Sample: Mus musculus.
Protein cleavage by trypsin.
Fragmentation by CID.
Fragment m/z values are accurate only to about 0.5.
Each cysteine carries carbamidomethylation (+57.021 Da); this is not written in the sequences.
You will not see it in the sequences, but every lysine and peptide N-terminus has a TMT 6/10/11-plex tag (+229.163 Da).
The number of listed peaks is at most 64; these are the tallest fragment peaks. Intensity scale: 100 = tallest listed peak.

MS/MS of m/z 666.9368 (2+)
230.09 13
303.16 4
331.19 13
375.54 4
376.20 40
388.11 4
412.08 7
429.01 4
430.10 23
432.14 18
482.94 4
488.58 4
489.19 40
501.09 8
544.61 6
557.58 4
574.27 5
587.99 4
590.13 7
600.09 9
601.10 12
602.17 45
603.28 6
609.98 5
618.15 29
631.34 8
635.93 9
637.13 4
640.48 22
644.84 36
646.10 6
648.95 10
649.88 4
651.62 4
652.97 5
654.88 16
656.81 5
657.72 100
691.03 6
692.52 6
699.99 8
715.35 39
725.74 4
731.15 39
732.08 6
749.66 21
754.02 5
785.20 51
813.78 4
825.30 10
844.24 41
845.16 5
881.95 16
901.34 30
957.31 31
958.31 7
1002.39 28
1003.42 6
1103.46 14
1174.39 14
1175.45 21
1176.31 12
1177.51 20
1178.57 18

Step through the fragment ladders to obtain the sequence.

The 2+ precursor at m/z 666.9368 corresponds to a neutral mass of 1331.859 Da.

Beginning at water plus a proton (19.018), read the y ions from the C-terminus:
y1 376.20: +357.18 = K(+229.16)
y2 489.19: +112.99 = L/I
y3 602.17: +112.98 = L/I
y4 715.35: +113.18 = L/I
y5 901.34: +185.99 = W
y6 1002.39: +101.05 = T
From the last y ion up to MH+: 330.48 = T with the terminal +229.16

The b ions, taken from the N-terminus, build up from a proton (1.007):
b2 432.14: +431.13 = a gap, perhaps A + M, or D + S, or T + T, after taking off the terminal +229.16
b3 618.15: +186.01 = W
b4 731.15: +113.00 = L/I
b5 844.24: +113.09 = L/I
b6 957.31: +113.07 = L/I
Last b ion to MH+ minus water: 357.55 = K(+229.16)

The matched peptide reads TTWLLLK and has a calculated mass of 1331.858 Da. The mass differences alone cannot distinguish L from I.

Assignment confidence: confident, 99%
Peak identities:
y1	376.20
y2	489.19
y3	602.17
y4	715.35
y5	901.34
y6	1002.39
b2	432.14
b3	618.15
b4	731.15
b5	844.24
b6	957.31
b3-H2O	600.09
b3-NH3	601.10
a3	590.13
p-H2O^2	657.72
y3+i	603.28
b4+i	732.08
b5+i	845.16
b6+i	958.31
y6+i	1003.42